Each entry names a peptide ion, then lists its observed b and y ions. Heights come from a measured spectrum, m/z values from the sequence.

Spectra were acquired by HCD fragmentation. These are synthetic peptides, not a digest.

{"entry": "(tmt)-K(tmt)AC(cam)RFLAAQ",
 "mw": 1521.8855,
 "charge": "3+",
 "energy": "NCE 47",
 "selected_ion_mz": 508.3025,
 "ms2": {"147.076": [100, "y1"], "218.114": [22, "y2"], "294.218": [17, "b1^2"], "329.736": [34, "b2^2"], "402.235": [5, "y4"], "409.752": [45, "b3^2"], "487.802": [25, "b4^2"], "561.336": [25, "b5^2"], "587.428": [9, "b1"], "617.878": [16, "b6^2"], "653.397": [8, "b7^2"], "705.404": [3, "y6"], "818.496": [5, "b3"], "936.472": [6, "y8"], "1121.665": [3, "b5"]}}

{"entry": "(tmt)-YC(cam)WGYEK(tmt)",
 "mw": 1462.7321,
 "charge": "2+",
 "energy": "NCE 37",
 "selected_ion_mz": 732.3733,
 "ms2": {"376.276": [100, "y1"], "393.234": [89, "b1"], "505.318": [59, "y2"], "553.264": [95, "b2"], "668.382": [38, "y3"], "725.403": [98, "y4"], "739.344": [43, "b3"], "796.365": [56, "b4"], "911.482": [53, "y5"], "959.428": [32, "b5"], "1071.513": [67, "y6"], "1088.471": [43, "b6"]}}

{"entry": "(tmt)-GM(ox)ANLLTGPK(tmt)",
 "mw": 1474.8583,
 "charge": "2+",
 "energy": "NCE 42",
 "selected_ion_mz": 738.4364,
 "ms2": {"287.192": [45, "b1"], "376.276": [38, "y1"], "434.227": [10, "b2"], "473.328": [84, "y2"], "505.264": [4, "b3"], "530.350": [100, "y3"], "619.307": [14, "b4"], "631.398": [68, "y4"], "732.391": [8, "b5"], "744.482": [24, "y5"], "845.475": [4, "b6"], "857.566": [7, "y6"], "946.523": [1, "b7"], "971.609": [6, "y7"], "1042.646": [9, "y8"]}}

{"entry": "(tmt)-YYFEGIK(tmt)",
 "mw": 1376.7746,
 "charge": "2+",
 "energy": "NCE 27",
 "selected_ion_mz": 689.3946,
 "ms2": {"376.276": [75, "y1"], "393.234": [100, "b1"], "489.360": [10, "y2"], "546.381": [90, "y3"], "556.297": [56, "b2"], "675.424": [37, "y4"], "703.365": [35, "b3"], "822.492": [45, "y5"], "832.408": [49, "b4"], "889.429": [14, "b5"], "985.556": [48, "y6"], "1002.513": [21, "b6"]}}

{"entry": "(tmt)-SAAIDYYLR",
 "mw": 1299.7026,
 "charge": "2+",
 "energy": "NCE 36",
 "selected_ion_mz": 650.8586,
 "ms2": {"175.119": [62, "y1"], "288.203": [9, "y2"], "317.202": [13, "b1"], "388.239": [11, "b2"], "451.266": [4, "y3"], "459.276": [22, "b3"], "572.361": [15, "b4"], "614.330": [80, "y4"], "687.387": [100, "b5"], "729.357": [5, "y5"], "842.441": [3, "y6"], "850.451": [44, "b6"], "913.478": [8, "y7"], "984.515": [11, "y8"], "1013.514": [23, "b7"]}}

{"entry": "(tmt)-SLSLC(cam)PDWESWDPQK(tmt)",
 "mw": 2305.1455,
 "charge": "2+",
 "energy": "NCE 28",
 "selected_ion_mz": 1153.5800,
 "ms2": {"317.202": [4, "b1"], "376.276": [8, "y1"], "430.286": [6, "b2"], "517.318": [6, "b3"], "601.387": [100, "y3"], "630.402": [10, "b4"], "716.414": [6, "y4"], "790.433": [18, "b5"], "902.493": [2, "y5"], "989.525": [5, "y6"], "1002.513": [11, "b7"], "1118.568": [2, "y7"], "1188.592": [1, "b8"], "1304.647": [5, "y8"], "1317.635": [2, "b9"], "1516.727": [3, "y10"], "1705.773": [6, "b12"]}}

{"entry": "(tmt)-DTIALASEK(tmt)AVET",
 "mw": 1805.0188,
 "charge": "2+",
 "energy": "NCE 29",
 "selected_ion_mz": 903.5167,
 "ms2": {"345.197": [18, "b1"], "446.245": [15, "b2"], "559.329": [23, "b3"], "630.366": [25, "b4"], "694.414": [30, "b9^2"], "729.932": [50, "b10^2"], "743.450": [22, "b5"], "776.472": [12, "y5"], "779.466": [78, "b11^2"], "814.487": [16, "b6"], "843.988": [100, "b12^2"], "901.519": [6, "b7"], "905.514": [6, "y6"], "992.546": [17, "y7"], "1030.562": [5, "b8"], "1063.583": [18, "y8"], "1176.667": [9, "y9"], "1247.704": [15, "y10"], "1360.788": [3, "y11"], "1461.836": [5, "y12"]}}

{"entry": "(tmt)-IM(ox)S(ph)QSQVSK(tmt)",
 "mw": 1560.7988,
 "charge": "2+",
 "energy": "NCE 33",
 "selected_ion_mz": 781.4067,
 "ms2": {"343.254": [93, "b1"], "376.276": [73, "y1"], "463.308": [100, "y2"], "490.290": [31, "b2"], "562.376": [38, "y3"], "690.435": [33, "y4"], "777.467": [55, "y5"], "905.525": [71, "y6"], "1072.524": [15, "y7"]}}

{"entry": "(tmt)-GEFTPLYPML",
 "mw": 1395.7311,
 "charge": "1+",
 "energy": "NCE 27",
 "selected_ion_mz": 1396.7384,
 "ms2": {"360.195": [8, "y3"], "416.234": [5, "b2"], "523.258": [3, "y4"], "563.303": [8, "b3"], "664.350": [46, "b4"], "733.395": [10, "y6"], "834.443": [2, "y7"], "874.487": [38, "b6"], "1037.551": [100, "b7"], "1134.603": [2, "b8"], "1265.644": [6, "b9"]}}

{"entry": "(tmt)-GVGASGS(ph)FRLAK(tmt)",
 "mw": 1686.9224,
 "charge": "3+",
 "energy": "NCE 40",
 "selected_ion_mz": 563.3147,
 "ms2": {"287.192": [33, "b1"], "358.753": [7, "y4^2"], "376.276": [98, "y1"], "386.260": [31, "b2"], "432.287": [55, "y5^2"], "443.282": [21, "b3"], "447.313": [100, "y2"], "514.319": [78, "b4"], "515.786": [32, "y6^2"], "560.397": [75, "y3"], "601.351": [35, "b5"], "658.372": [10, "b6"]}}